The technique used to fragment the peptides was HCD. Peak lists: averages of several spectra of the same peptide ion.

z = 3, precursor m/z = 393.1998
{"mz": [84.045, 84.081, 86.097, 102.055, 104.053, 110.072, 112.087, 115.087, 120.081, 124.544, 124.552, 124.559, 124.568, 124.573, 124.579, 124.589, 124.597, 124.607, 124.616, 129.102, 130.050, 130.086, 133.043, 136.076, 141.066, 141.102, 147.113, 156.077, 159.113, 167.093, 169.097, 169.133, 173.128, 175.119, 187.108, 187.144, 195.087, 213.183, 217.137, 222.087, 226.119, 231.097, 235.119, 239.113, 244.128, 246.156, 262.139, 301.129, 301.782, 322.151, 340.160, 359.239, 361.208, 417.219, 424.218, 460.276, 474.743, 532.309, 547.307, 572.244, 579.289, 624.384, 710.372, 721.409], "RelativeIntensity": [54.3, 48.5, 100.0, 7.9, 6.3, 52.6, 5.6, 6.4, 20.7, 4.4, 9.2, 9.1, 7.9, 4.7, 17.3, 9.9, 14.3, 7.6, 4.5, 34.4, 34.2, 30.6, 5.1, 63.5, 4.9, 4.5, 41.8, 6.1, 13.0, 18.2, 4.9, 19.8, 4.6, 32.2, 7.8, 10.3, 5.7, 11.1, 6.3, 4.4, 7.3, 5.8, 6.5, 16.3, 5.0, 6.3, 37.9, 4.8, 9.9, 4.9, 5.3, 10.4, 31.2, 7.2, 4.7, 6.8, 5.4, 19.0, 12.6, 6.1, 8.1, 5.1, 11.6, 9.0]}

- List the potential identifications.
  QTTHYSVVDK - 0.99

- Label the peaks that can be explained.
  Imm-Q-NH3	84.045
Imm-K-NH3	84.081
Imm-H	110.072
y1-H2O+	129.102
y1-NH3+	130.086
Imm-Y	136.076
y1+	147.113
y2-H2O+	244.128
y2+	262.139
internal-TTH-H2O	322.151
internal-TTH	340.160
y3+	361.208
y7++	424.218
y4+	460.276
y8++	474.743
y5+	547.307
y6+	710.372

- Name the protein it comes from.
  Glutathione hydrolase proenzyme (ggt, P18956), residues 390 to 399.

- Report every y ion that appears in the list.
  y1, y2, y3, y4, y5, y6, y7 and y8.